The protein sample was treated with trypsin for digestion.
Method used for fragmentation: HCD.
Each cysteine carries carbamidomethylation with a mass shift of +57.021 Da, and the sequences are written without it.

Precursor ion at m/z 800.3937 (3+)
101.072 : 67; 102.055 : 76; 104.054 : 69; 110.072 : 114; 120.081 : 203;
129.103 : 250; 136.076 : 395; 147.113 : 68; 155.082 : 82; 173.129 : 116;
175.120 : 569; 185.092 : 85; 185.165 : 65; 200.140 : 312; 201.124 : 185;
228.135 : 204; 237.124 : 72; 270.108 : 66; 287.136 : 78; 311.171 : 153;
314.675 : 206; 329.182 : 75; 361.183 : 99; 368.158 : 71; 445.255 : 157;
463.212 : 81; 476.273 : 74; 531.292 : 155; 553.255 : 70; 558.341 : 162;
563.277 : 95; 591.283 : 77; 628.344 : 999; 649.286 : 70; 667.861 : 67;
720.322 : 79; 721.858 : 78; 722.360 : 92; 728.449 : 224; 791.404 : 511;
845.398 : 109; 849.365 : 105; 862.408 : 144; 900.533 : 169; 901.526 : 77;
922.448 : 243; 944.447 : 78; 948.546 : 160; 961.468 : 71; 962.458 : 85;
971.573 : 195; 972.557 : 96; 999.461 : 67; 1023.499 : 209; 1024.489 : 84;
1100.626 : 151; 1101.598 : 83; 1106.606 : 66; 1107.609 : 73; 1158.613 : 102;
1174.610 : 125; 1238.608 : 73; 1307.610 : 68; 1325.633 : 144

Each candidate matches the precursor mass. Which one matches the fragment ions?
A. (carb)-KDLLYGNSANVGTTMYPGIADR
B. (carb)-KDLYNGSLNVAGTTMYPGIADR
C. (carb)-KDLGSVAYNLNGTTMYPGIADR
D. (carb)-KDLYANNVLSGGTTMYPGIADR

Answer D: (carb)-KDLYANNVLSGGTTMYPGIADR. A count of matched b and y ions gives 11 for A, 11 for B, 10 for C and 15 for D.

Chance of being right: 0.99
Peak labels:
| m/z | ion |
|---|---|
| 104.054 | imm M |
| 136.076 | imm Y |
| 155.082 | PG internal |
| 173.129 | LS-CO internal |
| 175.120 | y1 |
| 201.124 | LS internal |
| 270.108 | b2-NH3 |
| 287.136 | b2 |
| 314.675 | y6++ |
| 361.183 | y3 |
| 531.292 | y5 |
| 563.277 | b4 |
| 591.283 | y11++ |
| 628.344 | y6 |
| 791.404 | y7 |
| 862.408 | b7 |
| 922.448 | y8 |
| 944.447 | b8-NH3 |
| 961.468 | b8 |
| 1023.499 | y9 |
| 1238.608 | y12 |
| 1307.610 | y13-H2O |
| 1325.633 | y13 |